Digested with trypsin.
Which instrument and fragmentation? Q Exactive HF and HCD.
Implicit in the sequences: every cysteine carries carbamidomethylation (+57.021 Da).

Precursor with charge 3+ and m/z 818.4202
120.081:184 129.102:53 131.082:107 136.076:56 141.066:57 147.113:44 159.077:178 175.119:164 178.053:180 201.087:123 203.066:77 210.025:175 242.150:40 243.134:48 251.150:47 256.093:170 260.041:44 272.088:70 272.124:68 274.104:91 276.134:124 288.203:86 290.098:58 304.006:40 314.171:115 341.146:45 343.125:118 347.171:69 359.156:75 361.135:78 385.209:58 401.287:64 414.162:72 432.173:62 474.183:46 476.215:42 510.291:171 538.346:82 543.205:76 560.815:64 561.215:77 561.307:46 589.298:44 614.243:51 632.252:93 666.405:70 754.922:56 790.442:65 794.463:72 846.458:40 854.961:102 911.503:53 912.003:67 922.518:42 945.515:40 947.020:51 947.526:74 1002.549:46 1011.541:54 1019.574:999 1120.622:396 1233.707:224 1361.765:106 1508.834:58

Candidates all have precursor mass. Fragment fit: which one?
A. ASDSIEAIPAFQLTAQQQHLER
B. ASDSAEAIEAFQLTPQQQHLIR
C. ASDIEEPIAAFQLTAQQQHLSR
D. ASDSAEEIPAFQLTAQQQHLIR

Choice B (ASDSAEAIEAFQLTPQQQHLIR).

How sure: 99%
Ion assignments: 175.12 is y1, 288.20 is y2, 401.29 is y3, 538.35 is y4, 666.41 is y5, 794.46 is y6, 922.52 is y7, 1019.57 is y8, 510.29 is y8(2+), 1120.62 is y9, 560.82 is y9(2+), 1233.71 is y10, 1361.77 is y11, 1508.83 is y12, 754.92 is y12(2+), 790.44 is y13(2+), 854.96 is y14(2+), 911.50 is y15(2+), 947.02 is y16(2+), 1011.54 is y17(2+), 159.08 is b2, 274.10 is b3, 361.14 is b4, 432.17 is b5, 561.22 is b6, 632.25 is b7, 1002.55 is y8-NH3, 141.07 is b2-H2O, 256.09 is b3-H2O, 343.13 is b4-H2O, 414.16 is b5-H2O, 543.21 is b6-H2O, 614.24 is b7-H2O, 131.08 is a2, 201.09 is int AE, 203.07 is int SD, 242.15 is int QL, 243.13 is int IE, 251.15 is int HL, 272.09 is int SDS-H2O, 272.12 is int AEA, 276.13 is int FQ, 290.10 is int SDS, 314.17 is int EAI, 347.17 is int AFQ, 359.16 is int SAEA, 385.21 is int AEAI, 476.22 is int EAFQ, 120.08 is F immonium, 912.00 is y15(2+) iso1, 947.53 is y16(2+) iso1